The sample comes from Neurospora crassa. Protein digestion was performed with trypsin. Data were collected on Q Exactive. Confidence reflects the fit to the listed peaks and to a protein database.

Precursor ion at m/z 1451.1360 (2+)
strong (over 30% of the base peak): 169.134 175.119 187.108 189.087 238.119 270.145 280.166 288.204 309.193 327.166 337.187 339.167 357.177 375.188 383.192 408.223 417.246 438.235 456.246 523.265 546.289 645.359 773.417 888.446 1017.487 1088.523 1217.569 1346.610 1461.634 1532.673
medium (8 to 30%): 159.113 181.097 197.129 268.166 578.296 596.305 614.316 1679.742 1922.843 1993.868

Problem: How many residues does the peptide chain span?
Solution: It has 26 residues.

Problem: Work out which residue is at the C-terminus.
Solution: That is arginine (R).

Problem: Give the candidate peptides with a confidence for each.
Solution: TSVSVGT(+79.97)PVADQFADEEAEDQVEELR
Reliability: 0.95

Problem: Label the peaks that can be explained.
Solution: b4-H2O = 357.177, y6 = 773.417, y1 = 175.119, y2 = 288.204, y4 = 546.289, b3-H2O = 270.145, y9 = 1088.523, y3 = 417.246, y7 = 888.446, y13 = 1532.673, SV internal = 187.108, y11 = 1346.610, PVAD internal = 383.192, y12 = 1461.634, y8 = 1017.487, PV-CO internal = 169.134, b2 = 189.087, y5 = 645.359, b5-H2O = 456.246, b4 = 375.188, y10 = 1217.569, y14 = 1679.742, PVA internal = 268.166, b7-H3PO4 = 614.316, y17 = 1993.868, SV-CO internal = 159.113, PV internal = 197.129, y16 = 1922.843

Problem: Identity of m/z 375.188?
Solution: The peak at m/z 375.188 is the ion b4, which here means the first 4 residues (TSVS), charge 1+.

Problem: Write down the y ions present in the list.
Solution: y1, y2, y3, y4, y5, y6, y7, y8, y9, y10, y11, y12, y13, y14, y16 and y17.